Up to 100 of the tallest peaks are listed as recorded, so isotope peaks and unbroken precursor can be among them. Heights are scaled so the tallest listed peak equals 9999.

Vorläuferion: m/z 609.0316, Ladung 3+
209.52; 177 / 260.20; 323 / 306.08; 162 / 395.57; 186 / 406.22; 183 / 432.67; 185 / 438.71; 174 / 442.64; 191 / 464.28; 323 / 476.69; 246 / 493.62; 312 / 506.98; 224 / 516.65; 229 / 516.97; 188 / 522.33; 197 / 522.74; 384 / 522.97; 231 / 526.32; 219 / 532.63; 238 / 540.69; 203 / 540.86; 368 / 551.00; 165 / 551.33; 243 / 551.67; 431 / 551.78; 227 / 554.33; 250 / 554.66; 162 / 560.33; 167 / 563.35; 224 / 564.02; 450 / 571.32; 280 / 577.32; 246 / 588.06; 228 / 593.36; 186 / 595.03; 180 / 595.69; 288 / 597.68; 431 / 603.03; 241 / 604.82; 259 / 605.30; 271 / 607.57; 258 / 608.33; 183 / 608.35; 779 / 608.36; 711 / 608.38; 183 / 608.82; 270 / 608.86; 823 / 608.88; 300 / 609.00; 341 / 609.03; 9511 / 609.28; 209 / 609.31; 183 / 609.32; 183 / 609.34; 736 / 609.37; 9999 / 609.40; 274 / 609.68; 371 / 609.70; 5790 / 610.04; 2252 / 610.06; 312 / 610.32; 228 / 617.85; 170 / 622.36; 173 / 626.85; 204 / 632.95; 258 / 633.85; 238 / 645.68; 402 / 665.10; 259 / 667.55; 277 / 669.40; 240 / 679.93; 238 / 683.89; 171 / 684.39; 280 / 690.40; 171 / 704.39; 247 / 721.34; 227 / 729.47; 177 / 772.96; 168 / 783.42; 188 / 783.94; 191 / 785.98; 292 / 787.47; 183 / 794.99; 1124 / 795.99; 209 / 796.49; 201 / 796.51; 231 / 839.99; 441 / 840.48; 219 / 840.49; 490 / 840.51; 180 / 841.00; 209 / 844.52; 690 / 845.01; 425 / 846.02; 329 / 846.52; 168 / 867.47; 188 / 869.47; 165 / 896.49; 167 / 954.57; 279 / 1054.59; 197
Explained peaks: y2 260.20; y13++ 729.47; y14++ 794.99; y15++ 844.52; y15+++ 563.35; b7 867.47; b10++ 577.32; b11++ 626.85; b15++ 839.99; y14-H2O++ 785.98; b11-H2O++ 617.85; parent-H2O+++ 603.03; b15++ 13C 840.49; b15++ 13C2 841.00
Ranked matches:
- HVMQRKSTGKVLLSLK, probability 0.99
Modifications: none
Calculated monoisotopic mass: 1824.0768 Da
Mass error: -2.1 ppm
Share of listed intensity explained: 9%
Species: Mus musculus
Observed mass: 1824.073 Da
Order taken from the database: Q4-S7, T8-K10, L12-S14

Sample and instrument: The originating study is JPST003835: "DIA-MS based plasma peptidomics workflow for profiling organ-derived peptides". organism=Mus musculus. Sample conditions: material: liver; extract: endogenous peptide extract. No digest: the peptides were measured without adding a protease. The spectra were recorded on timsTOF HT.